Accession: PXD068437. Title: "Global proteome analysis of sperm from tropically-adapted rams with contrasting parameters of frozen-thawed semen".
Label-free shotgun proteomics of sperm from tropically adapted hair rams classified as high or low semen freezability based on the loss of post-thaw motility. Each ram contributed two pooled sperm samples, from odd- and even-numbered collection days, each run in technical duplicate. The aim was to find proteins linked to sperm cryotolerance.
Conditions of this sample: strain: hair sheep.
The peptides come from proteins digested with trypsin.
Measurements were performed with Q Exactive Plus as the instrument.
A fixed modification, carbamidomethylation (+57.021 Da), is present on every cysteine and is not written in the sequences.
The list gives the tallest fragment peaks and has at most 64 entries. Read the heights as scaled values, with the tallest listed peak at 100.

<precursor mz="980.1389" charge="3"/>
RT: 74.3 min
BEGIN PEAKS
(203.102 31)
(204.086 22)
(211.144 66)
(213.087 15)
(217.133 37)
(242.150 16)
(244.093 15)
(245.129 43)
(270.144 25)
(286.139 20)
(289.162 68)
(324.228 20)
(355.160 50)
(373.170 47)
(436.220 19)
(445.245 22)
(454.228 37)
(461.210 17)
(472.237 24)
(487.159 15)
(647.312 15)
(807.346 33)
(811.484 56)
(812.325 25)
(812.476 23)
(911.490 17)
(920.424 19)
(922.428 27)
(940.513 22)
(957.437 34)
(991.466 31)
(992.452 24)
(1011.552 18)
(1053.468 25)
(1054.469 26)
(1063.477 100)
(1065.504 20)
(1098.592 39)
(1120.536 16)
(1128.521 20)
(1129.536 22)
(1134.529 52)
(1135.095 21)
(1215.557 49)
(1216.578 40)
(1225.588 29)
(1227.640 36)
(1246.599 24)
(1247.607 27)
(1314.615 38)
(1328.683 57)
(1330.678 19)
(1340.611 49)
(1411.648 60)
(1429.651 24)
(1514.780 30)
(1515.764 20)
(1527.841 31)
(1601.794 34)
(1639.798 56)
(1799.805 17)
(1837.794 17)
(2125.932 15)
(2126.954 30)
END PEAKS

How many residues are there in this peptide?
Residues: 27.

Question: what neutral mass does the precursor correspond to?
The calculation (m/z − 1.00728) × 3 returns 2937.395 Da.

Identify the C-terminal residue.
Arginine, R.

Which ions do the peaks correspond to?
1063.477 (y19^2), 289.162 (y2), 1411.648 (y13-18), 1639.798 (y15), 1215.557 (y11), 373.170 (b4-18), 1216.578 (y22-17^2), 1314.615 (y12), 957.437 (y17^2), 807.346 (y7), 991.466 (y9), 203.102 (b2), 1054.469 (y19-18^2), 1429.651 (y13), 472.237 (b5-18), 324.228 (PLL internal), 1128.521 (y10), 286.139 (b3-18), 920.424 (y8), 461.210 (y4), 1799.805 (y16), 487.159 (PN(+0.98)NC internal), 647.312 (y6), 2125.932 (y19)

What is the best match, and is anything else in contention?
TTTSVPLLPN(+0.98)NCPLDVSHAICSVGDNR, fairly confident, 90%; alternatively TTTSVPLLPNN(+0.98)CPLDVSHAICSVGDNR, doubtful, 5%
Same sequence; the site is what is uncertain.

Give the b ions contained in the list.
b2.